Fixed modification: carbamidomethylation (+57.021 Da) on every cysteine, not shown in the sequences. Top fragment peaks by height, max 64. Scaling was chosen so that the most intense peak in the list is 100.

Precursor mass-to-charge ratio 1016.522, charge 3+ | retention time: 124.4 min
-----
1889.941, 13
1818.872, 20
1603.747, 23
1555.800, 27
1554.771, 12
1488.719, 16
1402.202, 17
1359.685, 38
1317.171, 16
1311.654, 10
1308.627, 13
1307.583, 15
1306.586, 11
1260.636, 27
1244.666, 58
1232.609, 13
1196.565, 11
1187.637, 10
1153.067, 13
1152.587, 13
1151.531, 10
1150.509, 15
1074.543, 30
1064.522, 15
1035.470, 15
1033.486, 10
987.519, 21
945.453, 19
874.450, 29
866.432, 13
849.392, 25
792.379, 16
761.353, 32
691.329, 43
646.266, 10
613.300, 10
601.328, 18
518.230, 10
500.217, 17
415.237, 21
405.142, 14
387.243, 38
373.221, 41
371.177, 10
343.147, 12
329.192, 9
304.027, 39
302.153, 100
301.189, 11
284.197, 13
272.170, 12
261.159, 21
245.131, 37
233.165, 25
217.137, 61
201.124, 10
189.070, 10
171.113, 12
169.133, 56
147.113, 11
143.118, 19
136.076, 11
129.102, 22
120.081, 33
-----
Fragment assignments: internal GL-CO (143.118); internal GL (171.113); internal MG (189.070); internal LS (201.124); a2+ (217.137); b2+ (245.131); y2+ (272.170); internal GLL (284.197); b3+ (302.153); y3+ (373.221); a4+ (387.243); internal SEGM (405.142); b4+ (415.237); y5+ (601.328); y6+ (761.353); y15++ (866.432); y7+ (874.450); y17++ (945.453); y8+ (987.519); y9+ (1074.543); y21++ (1152.587); y10+ (1187.637); y11+ (1244.666); y23++ (1260.636); y24-NH3++ (1308.627); y24++ (1317.171); y12+ (1359.685); y26++ (1402.202); y13+ (1488.719); y14+ (1603.747); y16+ (1818.872); y17+ (1889.941)
Putative peptide: LMGLLSEGMILASKDEN(deam)GLSLLCLDTPR
Match confidence: 99%
PTMs: deamidation on N17
Formula: C130H223N33O44S3
Calculated monoisotopic mass: 3046.5389 Da
Intensity explained: 59%
Cleavages seen: 20 of 27
From protein: Methionine--tRNA ligase (metG, A0ABN0BCT8)
Position in protein: 621-648
Organism: Helicobacter cinaedi

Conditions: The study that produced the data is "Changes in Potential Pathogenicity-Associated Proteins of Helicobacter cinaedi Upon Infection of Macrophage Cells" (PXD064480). The biological source of the sample is Helicobacter cinaedi CCUG 18818 = ATCC BAA-847. Recorded for this sample: strain: ATCC BAA-847. For digestion, trypsin was used. Source instrument: Q Exactive HF.